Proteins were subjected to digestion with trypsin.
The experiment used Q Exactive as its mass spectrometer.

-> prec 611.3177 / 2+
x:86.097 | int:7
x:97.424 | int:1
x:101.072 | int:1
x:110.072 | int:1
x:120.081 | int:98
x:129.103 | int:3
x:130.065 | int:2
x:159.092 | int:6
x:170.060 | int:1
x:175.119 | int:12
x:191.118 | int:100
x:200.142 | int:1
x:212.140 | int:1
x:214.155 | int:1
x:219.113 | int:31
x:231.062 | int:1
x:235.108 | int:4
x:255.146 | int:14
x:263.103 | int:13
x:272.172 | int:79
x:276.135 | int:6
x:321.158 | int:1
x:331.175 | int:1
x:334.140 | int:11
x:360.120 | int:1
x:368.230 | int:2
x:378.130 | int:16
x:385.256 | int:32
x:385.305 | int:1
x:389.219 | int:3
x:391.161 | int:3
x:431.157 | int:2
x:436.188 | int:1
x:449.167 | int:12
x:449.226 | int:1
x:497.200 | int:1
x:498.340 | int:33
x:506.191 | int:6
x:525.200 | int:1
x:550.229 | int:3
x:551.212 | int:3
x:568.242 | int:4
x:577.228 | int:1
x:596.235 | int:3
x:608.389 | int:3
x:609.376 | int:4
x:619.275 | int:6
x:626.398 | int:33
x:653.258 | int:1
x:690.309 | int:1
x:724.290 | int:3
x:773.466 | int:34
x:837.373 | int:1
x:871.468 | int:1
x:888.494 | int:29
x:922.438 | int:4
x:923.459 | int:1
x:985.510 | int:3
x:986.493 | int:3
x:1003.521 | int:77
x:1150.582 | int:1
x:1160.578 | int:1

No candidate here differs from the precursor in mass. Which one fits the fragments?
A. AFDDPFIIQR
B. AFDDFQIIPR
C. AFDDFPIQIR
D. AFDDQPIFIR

B
Ion types: b and y; matched: 8 for A, 15 for B, 10 for C and 9 for D.

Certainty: near certain
Peak annotations: 86.097 is immonium L/I, 101.072 is immonium Q, 120.081 is immonium F, 175.119 is y(1), 191.118 is a(2), 219.113 is b(2), 231.062 is int(DD), 235.108 is int(FD-CO), 255.146 is y(2)-NH3, 263.103 is int(FD), 272.172 is y(2), 276.135 is int(FQ), 334.140 is b(3), 368.230 is y(3)-NH3, 378.130 is int(FDD), 385.256 is y(3), 389.219 is int(FQI), 391.161 is int(DFQ), 431.157 is b(4)-H2O, 449.167 is b(4), 498.340 is y(4), 506.191 is int(DDFQ), 525.200 is int(FDDF), 568.242 is a(5), 596.235 is b(5), 609.376 is y(5)-NH3, 626.398 is y(5), 724.290 is b(6), 773.466 is y(6), 837.373 is b(7), 871.468 is y(7)-NH3, 888.494 is y(7), 985.510 is y(8)-H2O, 986.493 is y(8)-NH3, 1003.521 is y(8), 1150.582 is y(9)